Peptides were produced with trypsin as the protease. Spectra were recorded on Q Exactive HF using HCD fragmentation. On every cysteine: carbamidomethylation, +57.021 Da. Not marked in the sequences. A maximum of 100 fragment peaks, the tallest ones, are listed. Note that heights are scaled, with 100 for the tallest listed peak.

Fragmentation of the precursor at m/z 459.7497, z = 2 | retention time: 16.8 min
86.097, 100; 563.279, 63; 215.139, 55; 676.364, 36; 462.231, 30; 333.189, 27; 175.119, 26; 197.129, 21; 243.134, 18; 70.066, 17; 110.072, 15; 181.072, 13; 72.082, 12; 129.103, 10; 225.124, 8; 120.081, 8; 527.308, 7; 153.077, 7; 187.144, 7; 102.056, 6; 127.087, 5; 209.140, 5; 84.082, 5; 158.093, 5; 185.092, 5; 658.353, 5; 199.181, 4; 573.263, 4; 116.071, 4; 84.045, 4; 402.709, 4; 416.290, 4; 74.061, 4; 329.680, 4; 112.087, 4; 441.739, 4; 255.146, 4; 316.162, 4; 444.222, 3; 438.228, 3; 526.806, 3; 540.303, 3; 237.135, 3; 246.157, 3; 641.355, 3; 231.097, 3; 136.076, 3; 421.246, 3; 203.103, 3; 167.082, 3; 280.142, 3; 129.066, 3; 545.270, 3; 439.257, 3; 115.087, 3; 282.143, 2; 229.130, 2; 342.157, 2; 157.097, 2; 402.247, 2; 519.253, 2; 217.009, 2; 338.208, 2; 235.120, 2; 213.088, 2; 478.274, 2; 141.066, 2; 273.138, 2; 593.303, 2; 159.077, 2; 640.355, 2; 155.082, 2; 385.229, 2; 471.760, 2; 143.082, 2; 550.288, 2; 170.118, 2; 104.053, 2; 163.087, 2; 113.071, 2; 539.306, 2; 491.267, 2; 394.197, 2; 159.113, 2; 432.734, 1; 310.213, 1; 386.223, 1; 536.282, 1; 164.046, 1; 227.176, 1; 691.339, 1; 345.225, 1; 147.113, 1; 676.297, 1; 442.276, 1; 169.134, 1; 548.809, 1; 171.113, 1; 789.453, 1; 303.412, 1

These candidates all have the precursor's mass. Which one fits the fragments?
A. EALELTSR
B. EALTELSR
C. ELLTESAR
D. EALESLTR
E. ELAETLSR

The answer is C, ELLTESAR.

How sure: confident
Fragment matches:
74.06 → imm T
84.05 → imm E-H2O
86.10 → imm L/I
102.06 → a1
112.09 → imm R-NH3
141.07 → SA-H2O internal
158.09 → y1-NH3
159.08 → SA internal
175.12 → y1
199.18 → LL-CO internal
203.10 → TE-CO internal
213.09 → TE-H2O internal
215.14 → a2
225.12 → b2-H2O
227.18 → LL internal
229.13 → y2-NH3
231.10 → TE internal
243.13 → b2
246.16 → y2
273.14 → y5-H2O(2+)
282.14 → y5(2+)
316.16 → y3-NH3
329.68 → y6-H2O(2+)
333.19 → y3
338.21 → b3-H2O
386.22 → y7-H2O(2+)
439.26 → b4-H2O
444.22 → y4-H2O
462.23 → y4
545.27 → y5-H2O
563.28 → y5
658.35 → y6-H2O
676.36 → y6
789.45 → y7